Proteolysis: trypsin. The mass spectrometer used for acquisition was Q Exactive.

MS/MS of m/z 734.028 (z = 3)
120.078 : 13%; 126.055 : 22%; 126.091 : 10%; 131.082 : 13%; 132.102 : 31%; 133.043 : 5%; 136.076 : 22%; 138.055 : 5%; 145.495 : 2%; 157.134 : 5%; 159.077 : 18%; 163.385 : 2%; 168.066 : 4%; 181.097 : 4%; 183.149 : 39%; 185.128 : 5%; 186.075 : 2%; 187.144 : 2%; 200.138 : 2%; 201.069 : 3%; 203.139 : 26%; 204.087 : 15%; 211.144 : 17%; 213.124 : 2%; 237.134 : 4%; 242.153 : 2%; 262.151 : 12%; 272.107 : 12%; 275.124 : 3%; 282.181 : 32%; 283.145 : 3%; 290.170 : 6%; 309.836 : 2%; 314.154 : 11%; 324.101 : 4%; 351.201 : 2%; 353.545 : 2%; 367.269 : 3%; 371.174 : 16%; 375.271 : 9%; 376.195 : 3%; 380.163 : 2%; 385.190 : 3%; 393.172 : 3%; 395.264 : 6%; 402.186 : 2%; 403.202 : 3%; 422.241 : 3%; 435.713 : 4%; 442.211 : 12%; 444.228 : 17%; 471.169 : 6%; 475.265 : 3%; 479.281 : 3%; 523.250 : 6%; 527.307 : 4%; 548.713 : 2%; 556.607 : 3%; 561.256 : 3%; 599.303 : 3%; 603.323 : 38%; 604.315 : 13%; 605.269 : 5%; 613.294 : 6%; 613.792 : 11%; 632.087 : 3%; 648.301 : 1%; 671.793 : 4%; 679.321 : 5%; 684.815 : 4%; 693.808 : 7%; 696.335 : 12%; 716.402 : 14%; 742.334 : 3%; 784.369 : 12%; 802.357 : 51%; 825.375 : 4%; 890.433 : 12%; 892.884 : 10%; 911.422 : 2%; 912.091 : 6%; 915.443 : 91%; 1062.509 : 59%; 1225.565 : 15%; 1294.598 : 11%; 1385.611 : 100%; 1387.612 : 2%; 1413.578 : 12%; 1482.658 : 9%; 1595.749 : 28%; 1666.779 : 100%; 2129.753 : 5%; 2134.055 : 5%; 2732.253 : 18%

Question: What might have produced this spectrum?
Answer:
1. VHHANENIFYC(cam)PIAIMSAL, probability 99%

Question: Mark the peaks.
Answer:
120.078	immonium F
131.082	internal-SA-CO
132.102	y1
133.043	immonium C(cam)
136.076	immonium Y
159.077	internal-SA
183.149	internal-PI-CO
185.128	y2-H2O
203.139	y2
211.144	internal-PI
237.134	b2
275.124	internal-HH
282.181	internal-PIA
290.170	y3
324.101	internal-YC(cam)
371.174	internal-C(cam)PI
393.172	b7-NH3 2+
395.264	internal-PIAI
403.202	y4-H2O
442.211	internal-C(cam)PIA
471.169	internal-FYC(cam)
523.250	b9-NH3 2+
613.294	b10 2+
802.357	b7
825.375	b14-NH3 2+
890.433	b15 2+
915.443	b8
1062.509	b9
1225.565	b10
1385.611	b11
1482.658	b12
1595.749	b13
1666.779	b14

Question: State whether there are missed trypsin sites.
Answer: None were missed.